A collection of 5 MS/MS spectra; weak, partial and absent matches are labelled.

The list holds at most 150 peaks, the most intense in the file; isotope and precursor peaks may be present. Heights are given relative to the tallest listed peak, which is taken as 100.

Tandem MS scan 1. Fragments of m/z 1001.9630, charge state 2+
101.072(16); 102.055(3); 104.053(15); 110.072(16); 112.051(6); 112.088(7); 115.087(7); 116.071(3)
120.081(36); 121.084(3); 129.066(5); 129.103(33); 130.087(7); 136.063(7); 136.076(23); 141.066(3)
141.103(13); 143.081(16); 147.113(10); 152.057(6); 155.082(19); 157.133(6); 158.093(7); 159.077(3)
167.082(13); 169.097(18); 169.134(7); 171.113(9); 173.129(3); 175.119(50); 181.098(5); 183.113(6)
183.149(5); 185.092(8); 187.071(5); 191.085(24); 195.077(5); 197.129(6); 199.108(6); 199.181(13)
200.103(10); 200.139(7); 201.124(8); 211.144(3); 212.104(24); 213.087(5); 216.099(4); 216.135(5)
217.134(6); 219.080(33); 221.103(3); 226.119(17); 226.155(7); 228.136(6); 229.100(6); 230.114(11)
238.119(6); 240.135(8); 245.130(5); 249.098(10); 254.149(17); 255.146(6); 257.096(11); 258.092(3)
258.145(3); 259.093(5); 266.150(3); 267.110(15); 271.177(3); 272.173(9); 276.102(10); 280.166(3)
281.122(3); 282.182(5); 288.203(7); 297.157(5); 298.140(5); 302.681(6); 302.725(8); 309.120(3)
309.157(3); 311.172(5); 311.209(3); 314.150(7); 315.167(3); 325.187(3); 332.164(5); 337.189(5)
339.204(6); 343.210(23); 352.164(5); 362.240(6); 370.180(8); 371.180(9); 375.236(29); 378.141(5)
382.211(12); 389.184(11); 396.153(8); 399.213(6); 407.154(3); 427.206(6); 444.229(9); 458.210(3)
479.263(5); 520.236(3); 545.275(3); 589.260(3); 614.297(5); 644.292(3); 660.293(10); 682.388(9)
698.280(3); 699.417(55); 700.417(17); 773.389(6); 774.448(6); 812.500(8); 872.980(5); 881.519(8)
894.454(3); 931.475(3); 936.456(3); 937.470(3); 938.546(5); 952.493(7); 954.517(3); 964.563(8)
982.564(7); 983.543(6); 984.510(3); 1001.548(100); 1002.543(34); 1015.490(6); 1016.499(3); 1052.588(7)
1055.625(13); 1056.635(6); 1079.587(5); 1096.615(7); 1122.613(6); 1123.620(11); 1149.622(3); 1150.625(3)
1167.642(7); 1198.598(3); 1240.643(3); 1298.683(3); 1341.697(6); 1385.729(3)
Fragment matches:
ion	m/z
y(1)+ +R	175.119
y(2)+ +L	288.203
y(3)+ +S	375.236
y(6)+ +PNI	699.417
y(7)+ +L	812.500
b(2)+ +SM	219.080
b(3)+ +L	332.164
b(4)+ +G	389.184
y(1)-NH3+	158.093
y(2)-NH3+	271.177
y(6)-NH3+	682.388
y(8)-H3PO4+	881.519
y(9)-H3PO4+	982.564
y(10)-H3PO4+	1096.615
y(11)-H3PO4+	1167.642
y(12)-H3PO4+	1298.683
y(13)-H3PO4+	1385.729
b(3)-H2O+	314.150
a(2)+	191.085
internal GMS-H2O	258.092
internal GMS	276.102
internal NIS-H2O	297.157
internal NIS	315.167
internal LPN	325.187
internal S[Phospho]LP	378.141
immonium M	104.053
immonium R-NH3	112.088
y(6)+ isotope	700.417
Best hit: SMLGMSMANTS[Phospho]LPNISLR
Confidence: very likely
Other contenders: SMLGMSMANT[Phospho]SLPNISLR (long shot)
The site of the modification is ambiguous.
Protein's organism: Neurospora crassa

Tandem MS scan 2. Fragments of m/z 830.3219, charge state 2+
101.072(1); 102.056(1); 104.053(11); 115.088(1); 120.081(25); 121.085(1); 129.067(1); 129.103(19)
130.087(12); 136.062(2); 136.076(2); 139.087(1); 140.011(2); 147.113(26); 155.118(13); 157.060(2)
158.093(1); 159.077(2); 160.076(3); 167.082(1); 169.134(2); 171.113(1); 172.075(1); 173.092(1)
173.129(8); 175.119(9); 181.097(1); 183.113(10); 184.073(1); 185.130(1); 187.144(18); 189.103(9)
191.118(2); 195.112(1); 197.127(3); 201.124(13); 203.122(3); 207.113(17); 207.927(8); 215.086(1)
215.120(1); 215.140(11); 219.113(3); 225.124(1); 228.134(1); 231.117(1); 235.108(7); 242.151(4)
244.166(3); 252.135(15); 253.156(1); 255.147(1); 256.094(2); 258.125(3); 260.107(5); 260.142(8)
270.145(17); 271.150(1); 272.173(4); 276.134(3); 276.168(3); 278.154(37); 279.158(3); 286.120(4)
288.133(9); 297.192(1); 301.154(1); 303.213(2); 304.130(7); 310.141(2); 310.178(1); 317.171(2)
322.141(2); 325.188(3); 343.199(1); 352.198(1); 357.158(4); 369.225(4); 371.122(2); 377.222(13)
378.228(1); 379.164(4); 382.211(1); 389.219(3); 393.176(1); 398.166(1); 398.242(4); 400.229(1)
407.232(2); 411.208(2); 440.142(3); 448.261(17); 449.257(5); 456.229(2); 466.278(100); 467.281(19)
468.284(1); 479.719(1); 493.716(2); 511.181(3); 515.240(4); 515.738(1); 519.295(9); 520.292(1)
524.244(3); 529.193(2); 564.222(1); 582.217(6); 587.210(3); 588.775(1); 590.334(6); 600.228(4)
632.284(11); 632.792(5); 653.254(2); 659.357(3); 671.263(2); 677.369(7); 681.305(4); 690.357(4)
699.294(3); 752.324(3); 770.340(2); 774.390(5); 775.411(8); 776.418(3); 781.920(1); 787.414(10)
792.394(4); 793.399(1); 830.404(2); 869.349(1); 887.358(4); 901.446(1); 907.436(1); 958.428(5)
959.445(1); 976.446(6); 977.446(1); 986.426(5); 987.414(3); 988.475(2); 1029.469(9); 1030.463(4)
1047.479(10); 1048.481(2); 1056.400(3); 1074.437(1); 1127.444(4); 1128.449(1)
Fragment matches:
ion	m/z
y(1)+ +K	147.113
y(2)+ +M	278.154
y(3)+ +V	377.222
y(4)+ +A	448.261
y(5)+ +A	519.295
y(6)+ +A	590.334
y(7)+ +S	677.369
y(8)+ +D	792.394
b(2)+ +LS	201.124
y(1)-H2O+	129.103
y(1)-NH3+	130.087
y(2)-H2O+	260.142
y(7)-H2O+	659.357
y(8)-H2O+	774.390
y(10)-H3PO4+	976.446
y(10)-H2O+	1056.400
y(11)-H3PO4+	1047.479
y(11)-H2O+	1127.444
y(11)-H3PO4++	524.244
y(11)-H2O++	564.222
b(2)-H2O+	183.113
b(3)-H3PO4+	270.145
a(2)+	173.129
internal AAV	242.151
internal SAAA	301.154
immonium M	104.053
immonium F	120.081
immonium F isotope	121.085
b(3)-H3PO4+ isotope	271.150
y(2)+ isotope	279.158
y(3)+ isotope	378.228
y(8)+ isotope	793.399
y(10)-H3PO4+ isotope	977.446
y(11)-H3PO4+ isotope	1048.481
y(11)-H2O+ isotope	1128.449
Best hit: LSS[Phospho]FAS[Phospho]DDSAAAVMK
Confidence: very likely
Other contenders: LS[Phospho]SFAS[Phospho]DDSAAAVMK (long shot)
The site of the modification is ambiguous.
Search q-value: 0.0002; Protein's organism: Neurospora crassa

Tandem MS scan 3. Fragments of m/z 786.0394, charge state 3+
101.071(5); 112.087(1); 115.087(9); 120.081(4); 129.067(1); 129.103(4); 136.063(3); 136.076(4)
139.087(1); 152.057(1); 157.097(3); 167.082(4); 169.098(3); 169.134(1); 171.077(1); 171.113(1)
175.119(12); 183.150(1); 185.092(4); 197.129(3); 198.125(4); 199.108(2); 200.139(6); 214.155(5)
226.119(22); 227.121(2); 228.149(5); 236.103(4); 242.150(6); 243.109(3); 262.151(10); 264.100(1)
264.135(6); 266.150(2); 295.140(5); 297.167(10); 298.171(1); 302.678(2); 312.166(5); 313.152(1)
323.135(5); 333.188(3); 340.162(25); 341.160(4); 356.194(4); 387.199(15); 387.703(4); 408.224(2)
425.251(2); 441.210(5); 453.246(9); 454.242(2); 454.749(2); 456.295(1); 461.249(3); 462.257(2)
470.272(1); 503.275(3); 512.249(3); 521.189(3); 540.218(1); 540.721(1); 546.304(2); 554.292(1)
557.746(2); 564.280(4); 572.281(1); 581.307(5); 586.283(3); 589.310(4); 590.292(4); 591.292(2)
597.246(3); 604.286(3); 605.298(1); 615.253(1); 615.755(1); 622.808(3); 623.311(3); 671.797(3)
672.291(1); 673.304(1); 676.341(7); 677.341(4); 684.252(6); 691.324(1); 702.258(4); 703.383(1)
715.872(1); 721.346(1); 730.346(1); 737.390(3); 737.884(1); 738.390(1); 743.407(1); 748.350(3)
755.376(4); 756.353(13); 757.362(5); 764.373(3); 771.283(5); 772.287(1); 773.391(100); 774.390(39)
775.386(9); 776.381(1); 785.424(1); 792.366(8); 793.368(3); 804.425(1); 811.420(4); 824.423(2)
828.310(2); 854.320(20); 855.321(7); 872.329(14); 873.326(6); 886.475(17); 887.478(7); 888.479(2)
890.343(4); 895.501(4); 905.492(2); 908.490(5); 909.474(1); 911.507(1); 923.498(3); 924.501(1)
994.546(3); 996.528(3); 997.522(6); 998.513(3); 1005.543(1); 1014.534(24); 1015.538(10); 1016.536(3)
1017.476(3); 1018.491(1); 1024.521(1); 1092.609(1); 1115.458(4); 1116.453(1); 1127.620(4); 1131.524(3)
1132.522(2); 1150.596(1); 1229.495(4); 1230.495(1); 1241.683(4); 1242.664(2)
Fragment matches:
ion	m/z
y(1)+ +R	175.119
y(2)+ +S	262.151
y(3)+ +A	333.188
y(4)+ +Q	461.249
y(5)+ +Q	589.310
y(6)+ +S	676.341
y(7)+ +P	773.391
y(7)++	387.199
y(8)+ +I	886.475
y(9)+ +Q	1014.534
y(10)+ +I	1127.620
y(16)++	909.474
b(2)+ +RA	228.149
b(6)+	702.258
b(8)+ +ST	890.343
b(10)+ +PQ	1115.458
b(11)+ +N	1229.495
b(11)++	615.253
b(12)++ +I	671.797
b(14)++ +QI	792.366
y(5)-NH3+	572.281
y(7)-H2O+	755.376
y(9)-H2O+	996.528
y(9)-NH3+	997.522
b(3)-H3PO4+	297.167
b(5)-H2O+	521.189
b(6)-H3PO4+	604.286
b(6)-H2O+	684.252
b(7)-H3PO4+	691.324
b(7)-H2O+	771.283
b(8)-H2O+	872.329
b(10)-H3PO4+	1017.476
b(11)-H3PO4+	1131.524
b(12)-H3PO4++	622.808
internal PS-CO	157.097
internal PS-H2O	167.082
internal TP-CO	171.113
internal PS	185.092
internal PQ-CO	198.125
internal TP	199.108
internal IQ-CO	214.155
internal PQ	226.119
internal IQ	242.150
internal QN	243.109
internal PSQ-H2O	295.140
internal PSQ	313.152
internal PQN	340.162
internal QNI	356.194
internal TPQN	441.210
internal PQNI	453.246
internal PSQQA	512.249
internal PQNIQ	581.307
immonium Q	101.071
immonium R-NH3	112.087
immonium Y	136.076
internal PQ isotope	227.121
b(3)-H3PO4+ isotope	298.171
y(7)++ isotope	387.703
y(4)+ isotope	462.257
b(11)++ isotope	615.755
b(12)-H3PO4++ isotope	623.311
y(6)+ isotope	677.341
b(7)-H2O+ isotope	772.287
y(7)+ isotope	774.390
b(8)-H2O+ isotope	873.326
y(8)+ isotope	887.478
y(8)+ 2nd isotope	888.479
y(9)+ isotope	1015.538
y(9)+ 2nd isotope	1016.536
b(10)+ isotope	1116.453
b(11)-H3PO4+ isotope	1132.522
b(11)+ isotope	1230.495
Best hit: RAS[Phospho]GSYSTPQNIQIPSQQASR
Confidence: very likely
Protein's organism: Neurospora crassa

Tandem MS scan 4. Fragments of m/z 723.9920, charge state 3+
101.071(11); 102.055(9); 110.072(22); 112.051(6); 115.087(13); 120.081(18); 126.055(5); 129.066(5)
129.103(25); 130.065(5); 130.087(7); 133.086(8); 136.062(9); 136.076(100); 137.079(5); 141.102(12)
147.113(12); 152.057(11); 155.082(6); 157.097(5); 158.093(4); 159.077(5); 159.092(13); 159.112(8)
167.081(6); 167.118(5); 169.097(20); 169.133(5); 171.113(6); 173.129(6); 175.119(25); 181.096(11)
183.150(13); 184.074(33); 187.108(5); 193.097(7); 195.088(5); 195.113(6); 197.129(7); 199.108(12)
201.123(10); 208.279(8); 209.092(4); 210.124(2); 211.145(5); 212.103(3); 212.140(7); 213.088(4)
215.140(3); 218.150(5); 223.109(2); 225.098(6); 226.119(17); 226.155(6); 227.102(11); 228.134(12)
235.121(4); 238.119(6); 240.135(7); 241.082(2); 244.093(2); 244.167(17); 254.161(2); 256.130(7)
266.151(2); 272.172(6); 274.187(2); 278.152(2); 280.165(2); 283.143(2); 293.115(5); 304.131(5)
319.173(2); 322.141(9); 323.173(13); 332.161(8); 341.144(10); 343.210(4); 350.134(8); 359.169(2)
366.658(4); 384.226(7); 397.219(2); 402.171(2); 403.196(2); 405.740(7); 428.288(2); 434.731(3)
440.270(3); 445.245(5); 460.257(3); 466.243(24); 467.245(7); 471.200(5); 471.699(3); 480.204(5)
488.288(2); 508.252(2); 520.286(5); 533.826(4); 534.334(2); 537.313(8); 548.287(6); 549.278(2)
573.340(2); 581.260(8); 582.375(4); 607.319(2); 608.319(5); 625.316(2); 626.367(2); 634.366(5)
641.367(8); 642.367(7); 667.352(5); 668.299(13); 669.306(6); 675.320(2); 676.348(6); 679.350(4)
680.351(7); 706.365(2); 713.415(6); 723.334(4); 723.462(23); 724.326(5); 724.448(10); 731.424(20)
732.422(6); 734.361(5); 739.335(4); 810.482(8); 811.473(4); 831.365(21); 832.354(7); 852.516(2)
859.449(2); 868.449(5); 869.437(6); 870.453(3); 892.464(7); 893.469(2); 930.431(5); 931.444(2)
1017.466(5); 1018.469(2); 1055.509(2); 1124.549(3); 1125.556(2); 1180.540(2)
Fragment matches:
ion	m/z
y(1)+ +R	175.119
y(3)+ +GS	319.173
y(4)+ +F	466.243
y(5)+ +D	581.260
y(6)+ +S	668.299
y(7)+ +Y	831.365
y(8)+ +V	930.431
y(9)+ +S	1017.466
y(10)+ +Y	1180.540
y(1)-NH3+	158.093
b(3)-H2O+	256.130
b(6)-NH3+	607.319
b(9)-H3PO4+	892.464
internal AYS-H2O	304.131
internal AYS	322.141
internal SDF	350.134
immonium Q	101.071
immonium F	120.081
immonium Y	136.076
immonium Y isotope	137.079
y(4)+ isotope	467.245
y(6)+ isotope	669.306
b(9)-H3PO4+ isotope	893.469
y(9)+ isotope	1018.469
Best hit: SSVPRPQS[Phospho]AYSVYSDFGSR
Confidence: long shot
Other contenders: S[Phospho]SVPRPQSAYSVYSDFGSR (long shot); SS[Phospho]VPRPQSAYSVYSDFGSR (long shot)
The site of the modification is ambiguous.
Protein's organism: Neurospora crassa

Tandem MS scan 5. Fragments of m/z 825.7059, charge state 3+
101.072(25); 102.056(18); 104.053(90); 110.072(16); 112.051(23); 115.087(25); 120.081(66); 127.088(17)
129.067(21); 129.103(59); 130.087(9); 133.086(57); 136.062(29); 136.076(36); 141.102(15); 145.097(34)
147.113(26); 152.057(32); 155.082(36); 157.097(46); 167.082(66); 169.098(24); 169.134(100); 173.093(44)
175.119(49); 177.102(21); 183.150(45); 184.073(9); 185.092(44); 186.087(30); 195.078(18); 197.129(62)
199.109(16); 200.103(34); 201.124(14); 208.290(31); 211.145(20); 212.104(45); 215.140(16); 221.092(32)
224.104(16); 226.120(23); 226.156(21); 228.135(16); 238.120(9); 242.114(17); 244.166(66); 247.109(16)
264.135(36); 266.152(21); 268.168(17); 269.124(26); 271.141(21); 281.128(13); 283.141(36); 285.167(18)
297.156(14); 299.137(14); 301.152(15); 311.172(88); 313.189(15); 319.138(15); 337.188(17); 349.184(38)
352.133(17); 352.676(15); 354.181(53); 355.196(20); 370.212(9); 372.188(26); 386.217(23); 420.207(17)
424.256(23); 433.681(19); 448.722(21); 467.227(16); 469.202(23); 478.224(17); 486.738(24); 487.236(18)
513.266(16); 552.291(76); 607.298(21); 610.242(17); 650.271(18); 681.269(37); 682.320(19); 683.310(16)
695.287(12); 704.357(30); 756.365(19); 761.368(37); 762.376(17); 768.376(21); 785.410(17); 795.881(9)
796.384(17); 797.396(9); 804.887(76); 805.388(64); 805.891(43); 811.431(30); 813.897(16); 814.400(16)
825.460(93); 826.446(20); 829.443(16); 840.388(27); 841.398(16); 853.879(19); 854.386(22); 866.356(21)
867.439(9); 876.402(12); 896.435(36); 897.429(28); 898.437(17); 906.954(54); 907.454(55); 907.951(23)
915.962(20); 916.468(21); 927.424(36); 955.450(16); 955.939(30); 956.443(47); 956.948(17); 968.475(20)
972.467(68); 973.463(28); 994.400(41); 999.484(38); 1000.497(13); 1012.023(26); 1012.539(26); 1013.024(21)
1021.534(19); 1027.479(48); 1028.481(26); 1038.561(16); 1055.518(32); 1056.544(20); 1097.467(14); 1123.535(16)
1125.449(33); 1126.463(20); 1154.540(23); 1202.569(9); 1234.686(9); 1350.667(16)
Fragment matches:
ion	m/z
y(1)+ +K	147.113
y(2)+ +P	244.166
y(6)+	682.320
y(8)+ +GT	840.388
y(9)+ +S	927.424
y(11)+ +NL	1154.540
y(13)+ +PV	1350.667
b(2)+ +RQ	285.167
b(5)+ +S[Phospho]SA	610.242
b(6)+ +A	681.269
b(8)+ +GQ	866.356
b(8)++	433.681
b(9)++ +A	469.202
b(10)+ +G	994.400
b(11)+ +M	1125.449
y(1)-H2O+	129.103
y(1)-NH3+	130.087
y(2)-H2O+	226.156
y(3)-H3PO4+	313.189
y(3)-H3PO4++	157.097
y(5)-H2O+	607.298
y(9)-H3PO4+	829.443
y(15)-NH3++	761.368
y(16)-H2O++	796.384
b(8)-H3PO4+	768.376
b(9)-H3PO4++	420.207
b(10)-H3PO4+	896.435
b(10)-H3PO4++	448.722
b(11)-H3PO4+	1027.479
internal AAG	200.103
internal PVN	311.172
internal NLSG	372.188
internal PVNL	424.256
immonium Q	101.072
immonium M	104.053
y(8)+ isotope	841.398
b(11)-H3PO4+ isotope	1028.481
Best hit: RQS[Phospho]SAAGQAGMPVNLSGTGLTS[Phospho]PK
Confidence: toss-up
Other contenders: RQSS[Phospho]AAGQAGMPVNLSGTGLTS[Phospho]PK (long shot); RQS[Phospho]SAAGQAGMPVNLSGTGLT[Phospho]SPK (long shot); RQSS[Phospho]AAGQAGMPVNLSGTGLT[Phospho]SPK (long shot)
The site of the modification is ambiguous.
Protein's organism: Neurospora crassa

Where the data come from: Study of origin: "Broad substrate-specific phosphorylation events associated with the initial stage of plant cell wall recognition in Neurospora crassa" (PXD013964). Sample from Neurospora crassa. The protease used was trypsin. What were the spectra measured on? Q Exactive.